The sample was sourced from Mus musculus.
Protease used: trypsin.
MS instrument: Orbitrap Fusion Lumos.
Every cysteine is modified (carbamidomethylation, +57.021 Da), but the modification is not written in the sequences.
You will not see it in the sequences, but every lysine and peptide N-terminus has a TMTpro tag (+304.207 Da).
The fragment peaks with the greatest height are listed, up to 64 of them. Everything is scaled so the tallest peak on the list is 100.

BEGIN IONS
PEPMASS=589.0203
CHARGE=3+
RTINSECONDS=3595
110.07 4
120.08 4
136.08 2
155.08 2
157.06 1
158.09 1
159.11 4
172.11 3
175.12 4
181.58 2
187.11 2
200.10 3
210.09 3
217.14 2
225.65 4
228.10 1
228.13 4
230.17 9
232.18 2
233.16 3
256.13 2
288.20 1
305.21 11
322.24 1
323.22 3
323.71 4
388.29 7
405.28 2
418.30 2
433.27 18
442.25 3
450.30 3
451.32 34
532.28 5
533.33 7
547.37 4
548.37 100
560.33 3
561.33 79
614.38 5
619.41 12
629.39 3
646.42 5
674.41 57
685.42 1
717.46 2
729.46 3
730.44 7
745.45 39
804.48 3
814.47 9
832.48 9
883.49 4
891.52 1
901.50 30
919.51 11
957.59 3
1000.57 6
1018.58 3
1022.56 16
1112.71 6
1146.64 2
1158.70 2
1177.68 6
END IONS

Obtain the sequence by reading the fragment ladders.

Converting the precursor at m/z 589.0203 (3+) to neutral mass gives 1764.039 Da.

y ladder, read from the C-terminal end, beginning with water plus a proton (19.018):
y1 451.32: +432.30 = K(+304.21)
y2 548.37: +97.05 = P
y3 619.41: +71.04 = A
The gap from the last y ion to the whole peptide (MH+) is 1145.64, which corresponds to an unassigned stretch

b series, reading in from the N-terminus, initial value a proton (1.007):
b1 433.27: +432.26 = Q with the terminal +304.21
b2 561.33: +128.06 = Q
b3 674.41: +113.08 = L/I
b4 745.45: +71.04 = A
b5 832.48: +87.03 = S
b6 919.51: +87.03 = S
b7 1018.58: +99.07 = V
b8 1146.64: +128.06 = Q
Gap between the last b ion and the whole peptide (MH+, less water): 600.40 = an unassigned stretch

The matched peptide reads QQLASSVQAPK and has a calculated mass of 1764.039 Da. The mass differences alone cannot distinguish L from I.

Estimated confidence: almost certain, 99%
Marked peaks: y1 at 451.32; y2 at 548.37; y3 at 619.41; b1 at 433.27; b2 at 561.33; b3 at 674.41; b4 at 745.45; b5 at 832.48; b6 at 919.51; b7 at 1018.58; b8 at 1146.64; y4-H2O at 729.46; y4-NH3 at 730.44; b5-H2O at 814.47; b6-H2O at 901.50; b7-H2O at 1000.57; a1 at 405.28; a2 at 533.33; a3 at 646.42; a4 at 717.46; a6 at 891.52; internal-SV-CO at 159.11; internal-QA-CO at 172.11; internal-SV at 187.11; internal-QA at 200.10; internal-VQ at 228.13; tag ion at 305.21